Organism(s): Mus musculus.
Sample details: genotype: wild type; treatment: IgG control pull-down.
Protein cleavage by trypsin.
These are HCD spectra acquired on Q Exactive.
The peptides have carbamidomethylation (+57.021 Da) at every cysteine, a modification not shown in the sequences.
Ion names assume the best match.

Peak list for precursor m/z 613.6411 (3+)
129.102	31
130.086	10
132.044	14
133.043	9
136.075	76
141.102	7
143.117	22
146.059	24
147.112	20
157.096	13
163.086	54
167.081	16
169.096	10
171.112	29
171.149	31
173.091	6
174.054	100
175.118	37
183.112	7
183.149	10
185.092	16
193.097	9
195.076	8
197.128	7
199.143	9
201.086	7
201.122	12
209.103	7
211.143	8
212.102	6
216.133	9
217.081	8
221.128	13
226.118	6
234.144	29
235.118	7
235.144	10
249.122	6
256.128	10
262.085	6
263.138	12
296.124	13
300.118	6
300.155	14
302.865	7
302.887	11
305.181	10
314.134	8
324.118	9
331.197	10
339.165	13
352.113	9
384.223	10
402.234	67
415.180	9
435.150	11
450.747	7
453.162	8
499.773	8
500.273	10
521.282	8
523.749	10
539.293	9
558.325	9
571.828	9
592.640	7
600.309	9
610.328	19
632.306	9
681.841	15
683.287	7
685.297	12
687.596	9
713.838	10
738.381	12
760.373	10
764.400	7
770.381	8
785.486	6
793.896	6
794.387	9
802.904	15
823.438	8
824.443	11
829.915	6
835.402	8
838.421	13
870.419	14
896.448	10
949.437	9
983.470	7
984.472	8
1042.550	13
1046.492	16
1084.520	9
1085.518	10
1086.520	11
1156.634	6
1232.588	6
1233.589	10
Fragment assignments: {"136.075": "imm Y", "143.117": "a2", "171.112": "b2", "175.118": "y1", "300.155": "b3", "600.309": "y9-CH4SO++", "632.306": "y9++", "681.841": "y10-CH4SO++", "713.838": "y10++", "738.381": "y11-CH4SO++", "770.381": "y11++", "838.421": "y13-CH4SO++", "870.419": "y13++"}
Putative peptide: VAELYEEEM[Oxidation]RELRR
Conf.: 90%
Modifications: oxidation on M9; Chemical formula: C77H127N23O27S; Monoisotopic mass: 1837.8992 Da; Error: +1.2 ppm; Cleavages seen: 6 of 13; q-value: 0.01; Protein match: Desmin (Des, P31001)